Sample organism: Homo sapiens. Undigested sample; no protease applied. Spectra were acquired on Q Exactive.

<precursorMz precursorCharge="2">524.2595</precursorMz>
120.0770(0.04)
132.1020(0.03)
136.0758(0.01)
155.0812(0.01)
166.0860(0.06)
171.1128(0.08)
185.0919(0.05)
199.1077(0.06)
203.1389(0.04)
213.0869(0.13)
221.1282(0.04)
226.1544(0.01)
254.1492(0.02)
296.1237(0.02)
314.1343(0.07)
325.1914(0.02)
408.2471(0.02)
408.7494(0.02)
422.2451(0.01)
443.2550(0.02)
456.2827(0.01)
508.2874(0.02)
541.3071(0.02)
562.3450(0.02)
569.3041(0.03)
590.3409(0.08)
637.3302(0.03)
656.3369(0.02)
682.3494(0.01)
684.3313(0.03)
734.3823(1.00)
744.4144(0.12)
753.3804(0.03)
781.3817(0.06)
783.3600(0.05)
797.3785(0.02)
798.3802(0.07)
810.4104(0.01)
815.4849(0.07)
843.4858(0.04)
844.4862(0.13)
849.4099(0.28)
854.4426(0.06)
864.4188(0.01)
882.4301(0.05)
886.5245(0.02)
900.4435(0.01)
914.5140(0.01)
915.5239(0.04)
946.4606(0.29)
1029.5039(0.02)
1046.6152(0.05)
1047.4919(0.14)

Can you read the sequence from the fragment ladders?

Precursor neutral mass is 1046.504 Da (m/z 524.2595, charge state 2+).

We read the y series from the C-terminus, starting from water plus a proton (19.018):
y1 166.0860: +147.0682 = F
y ion 508.2874: +342.2014 = a gap (residues unknown)
y ion 637.3302: +129.0428 = E
y ion 734.3823: +97.0521 = P
y ion 849.4099: +115.0276 = D
y ion 946.4606: +97.0507 = P
From the last y ion to the whole peptide (MH+): 101.05 = T

Reading the b ions from the N-terminus, with a proton (1.007) as the start:
b2 199.1077: +198.1004 = a gap, perhaps P + T
b3 314.1343: +115.0266 = D
b ion 783.3600: +469.2257 = a gap (residues unknown)
b ion 882.4301: +99.0701 = V
(MH+ - H2O) less the final b ion: 147.07 = F

Joining the ladders at b 783.3600 and y 508.2874: 243.13 = a gap, perhaps D + K, or R + S

These steps get as far as TPDPE(243.13 Da)VF, leaving the gaps open.

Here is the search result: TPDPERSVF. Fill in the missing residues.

RS accounts for the 243.13 gap (calc. 243.133).
The whole peptide comes to 1046.503 Da, against 1046.504 measured.

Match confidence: high
Marked peaks:
* 166.0860 = y1
* 508.2874 = y4
* 637.3302 = y5
* 734.3823 = y6
* 849.4099 = y7
* 946.4606 = y8
* 199.1077 = b2
* 314.1343 = b3
* 783.3600 = b7
* 882.4301 = b8
* 296.1237 = b3-H2O
* 864.4188 = b8-H2O
* 171.1128 = a2
* 185.0919 = internal PD-CO
* 213.0869 = internal PD
* 569.3041 = internal PERSV